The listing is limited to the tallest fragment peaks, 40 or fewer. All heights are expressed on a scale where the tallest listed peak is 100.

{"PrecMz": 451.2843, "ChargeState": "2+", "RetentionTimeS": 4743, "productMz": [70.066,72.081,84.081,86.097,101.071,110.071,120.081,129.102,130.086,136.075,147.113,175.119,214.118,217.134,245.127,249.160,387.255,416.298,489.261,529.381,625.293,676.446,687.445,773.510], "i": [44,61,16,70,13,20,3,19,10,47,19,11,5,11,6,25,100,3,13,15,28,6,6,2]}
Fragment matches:
y(1): 175.119
y(3): 416.298
y(4): 529.381
y(5): 676.446
y(6): 773.510
y(6)^2+: 387.255
a(2): 101.071
internal PF-CO: 217.134
internal PF: 245.127
immonium P: 70.066
immonium K-NH3: 84.081
immonium L/I: 86.097
immonium F: 120.081
Plausible peptides:
1) GAPFIIKR (fairly high, 85%)
2) GAPFILKR (very low, 10%)
These differ only by I and L, which have the same mass.
PTMs: none
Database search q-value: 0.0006
Protein match: Lipoprotein (PP_5304, Q88C79)
Protein's organism: Pseudomonas putida
Order taken from the database: G1-A2, I6-K7

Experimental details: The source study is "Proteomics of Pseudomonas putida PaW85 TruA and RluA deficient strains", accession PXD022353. The sample analysed here came from Pseudomonas putida KT2440. Recorded for this sample: strain: PaW85 (KT2440 isogenic); material: whole cells; genotype: wild type; medium: M9 glucose + casamino acids; time: mid-log phase. Protease for the digest: trypsin. Data were collected on LTQ Orbitrap XL.